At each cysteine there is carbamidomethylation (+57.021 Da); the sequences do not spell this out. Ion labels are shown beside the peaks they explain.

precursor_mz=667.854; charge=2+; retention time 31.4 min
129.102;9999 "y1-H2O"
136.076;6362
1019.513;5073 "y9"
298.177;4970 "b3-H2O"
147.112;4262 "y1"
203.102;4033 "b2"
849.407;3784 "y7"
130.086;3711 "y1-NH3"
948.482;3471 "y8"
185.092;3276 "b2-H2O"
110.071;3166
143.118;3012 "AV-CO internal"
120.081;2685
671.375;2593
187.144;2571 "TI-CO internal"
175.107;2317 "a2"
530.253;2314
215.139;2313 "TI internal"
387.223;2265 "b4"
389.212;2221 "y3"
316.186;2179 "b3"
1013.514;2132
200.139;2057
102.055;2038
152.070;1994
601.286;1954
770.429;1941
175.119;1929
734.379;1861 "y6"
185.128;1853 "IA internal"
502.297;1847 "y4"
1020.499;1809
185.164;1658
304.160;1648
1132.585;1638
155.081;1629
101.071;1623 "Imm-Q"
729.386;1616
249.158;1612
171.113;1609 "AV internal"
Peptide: TTIAVDTMLNQK, 99%
PTMs: none
Chemical formula: C56H99N15O20S
Calculated mass: 1333.6912 Da
Matched intensity: 61%
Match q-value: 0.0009
Protein's organism: Pseudoramibacter alactolyticus
Residues the ladder does not order: T7-M8, N10-Q11

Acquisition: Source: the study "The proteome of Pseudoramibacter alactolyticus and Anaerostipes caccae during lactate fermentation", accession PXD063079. The study covers Anaerostipes caccae and Pseudoramibacter alactolyticus. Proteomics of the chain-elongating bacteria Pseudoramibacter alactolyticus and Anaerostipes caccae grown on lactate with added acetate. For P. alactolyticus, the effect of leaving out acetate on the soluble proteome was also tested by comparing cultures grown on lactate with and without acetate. Experimental condition: material: cells; time: mid-exponential phase. The proteins were cleaved with trypsin. Peptides were fragmented with HCD and the spectra were recorded on Q Exactive.